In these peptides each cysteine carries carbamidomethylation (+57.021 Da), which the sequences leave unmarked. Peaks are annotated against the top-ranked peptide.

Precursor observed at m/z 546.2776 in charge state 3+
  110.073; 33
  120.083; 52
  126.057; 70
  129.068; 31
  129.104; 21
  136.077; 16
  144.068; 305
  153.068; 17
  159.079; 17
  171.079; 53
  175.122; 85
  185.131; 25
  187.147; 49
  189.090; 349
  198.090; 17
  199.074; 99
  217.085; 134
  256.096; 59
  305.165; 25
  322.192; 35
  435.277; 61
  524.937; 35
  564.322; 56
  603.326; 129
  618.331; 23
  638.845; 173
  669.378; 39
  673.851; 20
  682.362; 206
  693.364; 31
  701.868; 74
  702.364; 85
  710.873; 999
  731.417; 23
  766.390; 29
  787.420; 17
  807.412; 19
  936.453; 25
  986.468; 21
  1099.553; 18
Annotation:
* 120.083 = imm F
* 159.079 = int. TG
* 175.122 = y1
* 185.131 = int. AL
* 189.090 = a2
* 199.074 = b2-H2O
* 217.085 = b2
* 256.096 = b3-H2O
* 305.165 = y2-NH3
* 322.192 = y2
* 435.277 = y3
* 564.322 = y4
* 603.326 = y9++
* 638.845 = y10++
* 673.851 = y11-NH3++
* 682.362 = y11++
* 693.364 = y5
* 701.868 = y12-H2O++
* 702.364 = y12-NH3++
* 710.873 = y12++
* 807.412 = y6
* 936.453 = y7
Potential peptides:
1. DTGSALRENEELFR 0.99
Modifications: none
Molecular formula: C68H109N21O26
Calculated mass: 1635.7853 Da
Precursor error: +15.7 ppm
Explained intensity: 77%
Source protein: Fe-S cluster assembly protein SufB (sufB, A0A1D2KL64)
Protein positions: 145-158
Taxon: Brochothrix thermosphacta
Stretches of unproven order: D1-T2, L6-R7

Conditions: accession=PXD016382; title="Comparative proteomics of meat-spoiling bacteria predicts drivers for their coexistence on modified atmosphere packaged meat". The sample: material: bacterial cells; medium: meat simulation medium; time: exponential growth phase. Protease: trypsin. How were the spectra acquired? On Q Exactive HF-X, using HCD.